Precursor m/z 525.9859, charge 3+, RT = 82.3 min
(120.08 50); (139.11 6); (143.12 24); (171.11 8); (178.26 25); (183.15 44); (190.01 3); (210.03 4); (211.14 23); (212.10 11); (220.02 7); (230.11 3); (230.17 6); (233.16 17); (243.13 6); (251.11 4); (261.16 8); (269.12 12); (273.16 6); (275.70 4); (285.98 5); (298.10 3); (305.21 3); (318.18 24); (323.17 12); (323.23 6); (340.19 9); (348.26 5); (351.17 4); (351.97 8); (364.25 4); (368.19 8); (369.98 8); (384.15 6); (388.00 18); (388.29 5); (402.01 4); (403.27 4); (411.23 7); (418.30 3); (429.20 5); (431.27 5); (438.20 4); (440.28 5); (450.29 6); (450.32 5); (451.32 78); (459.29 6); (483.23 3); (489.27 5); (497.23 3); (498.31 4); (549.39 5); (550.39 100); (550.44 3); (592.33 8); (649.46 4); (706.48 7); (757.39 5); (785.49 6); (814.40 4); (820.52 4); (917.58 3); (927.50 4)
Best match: GLFIIDPNGVVK(+304.21)
Reliability: 99%
Modified residues: a TMTpro tag on K12; Elemental formula: C68[13C]7H123N15[15N]2O19; Cleavages seen: 9 of 11; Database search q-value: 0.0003; Measured neutral mass: 1574.936 Da; Residues whose order the peaks leave open: G1-L2, I5-D6
Peak labels:
mz,ion
451.32,y1
550.39,y2
275.70,y2^2+
649.46,y3
706.48,y4
820.52,y5
917.58,y6
459.29,y6^2+
171.11,b2
318.18,b3
431.27,b4
927.50,b9
143.12,a2
403.27,a4
212.10,int(PN)
233.16,int(LF-CO)
261.16,int(LF)
269.12,int(PNG)
368.19,int(PNGV)
384.15,int(DPNG)
489.27,int(FIID)
120.08,imm F
305.21,whole tag

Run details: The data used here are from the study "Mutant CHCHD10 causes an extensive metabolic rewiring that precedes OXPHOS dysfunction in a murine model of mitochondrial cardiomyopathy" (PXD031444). The origin of the sample is Mus musculus. Sample conditions: material: heart. The peptides come from proteins digested with trypsin. The measurements used Orbitrap Fusion Lumos as the mass spectrometer and HCD for fragmentation.